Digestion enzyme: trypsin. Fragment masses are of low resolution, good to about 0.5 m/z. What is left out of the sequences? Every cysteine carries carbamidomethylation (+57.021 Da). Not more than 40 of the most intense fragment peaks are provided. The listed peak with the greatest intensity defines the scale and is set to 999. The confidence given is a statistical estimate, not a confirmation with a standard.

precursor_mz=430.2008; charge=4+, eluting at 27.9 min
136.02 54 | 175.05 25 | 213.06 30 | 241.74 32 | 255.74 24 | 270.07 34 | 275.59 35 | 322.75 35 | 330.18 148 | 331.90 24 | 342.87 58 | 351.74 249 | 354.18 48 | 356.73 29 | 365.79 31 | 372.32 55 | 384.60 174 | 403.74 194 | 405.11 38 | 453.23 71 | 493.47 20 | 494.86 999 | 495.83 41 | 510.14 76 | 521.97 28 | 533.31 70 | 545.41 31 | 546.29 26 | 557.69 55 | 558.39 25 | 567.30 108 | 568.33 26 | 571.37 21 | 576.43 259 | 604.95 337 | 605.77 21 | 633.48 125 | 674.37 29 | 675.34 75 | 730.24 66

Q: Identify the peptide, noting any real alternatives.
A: THDVGGYYYEKTER
Match probability: 99%

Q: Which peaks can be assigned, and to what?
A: 175.05 y1 | 533.31 y4 | 494.86 y7^2 | 330.18 y7^3 | 576.43 y8^2 | 384.60 y8^3 | 604.95 y9^2 | 403.74 y9^3 | 633.48 y10^2 | 354.18 b3 | 453.23 b4 | 567.30 b6 | 730.24 b7 | 365.79 b7^2 | 136.02 Imm-Y | 568.33 b6 13C

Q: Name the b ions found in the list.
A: b3, b4, b6 and b7.

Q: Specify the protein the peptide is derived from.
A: Microtubule-associated protein 1B (Map1b, P14873, Mus musculus), residues 1894 to 1907.

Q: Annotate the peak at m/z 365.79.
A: m/z: 365.79 | Ion: b7^2 | Description: the first 7 residues (THDVGGY), charge 2+